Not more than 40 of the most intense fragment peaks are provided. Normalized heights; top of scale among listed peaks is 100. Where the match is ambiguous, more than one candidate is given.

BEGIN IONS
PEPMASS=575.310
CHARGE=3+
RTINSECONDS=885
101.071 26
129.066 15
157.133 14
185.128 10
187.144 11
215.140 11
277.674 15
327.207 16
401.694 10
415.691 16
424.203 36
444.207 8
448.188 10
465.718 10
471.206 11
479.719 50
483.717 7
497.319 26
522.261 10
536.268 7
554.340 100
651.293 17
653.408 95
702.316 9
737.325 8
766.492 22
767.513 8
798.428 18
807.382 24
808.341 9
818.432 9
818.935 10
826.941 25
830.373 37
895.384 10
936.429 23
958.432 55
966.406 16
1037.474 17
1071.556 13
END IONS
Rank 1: AGGSERSGQQIVGPPRK
Confidence in the match: 99%
Modified residues: none; Molecular formula: C71H122N26O24; Calculated mass: 1722.9125 Da; Source protein: NSFL1 cofactor p47 (NSFL1C, Q9UNZ2); Stretches of unproven order: G3-G8, P14-K17
Explained peaks: 101.071 a2, 129.066 b2, 277.674 y5(2+), 327.207 y6(2+), 415.691 b9(2+), 471.206 b10-NH3(2+), 479.719 b10(2+), 497.319 y4, 554.340 y5, 653.408 y6, 702.316 b8, 766.492 y7, 798.428 y15(2+), 818.432 y16-NH3(2+), 818.935 y16-NH3(2+) M+1, 826.941 y16(2+), 830.373 b9, 958.432 b10

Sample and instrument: Biological source: Homo sapiens. Fragmentation used: HCD.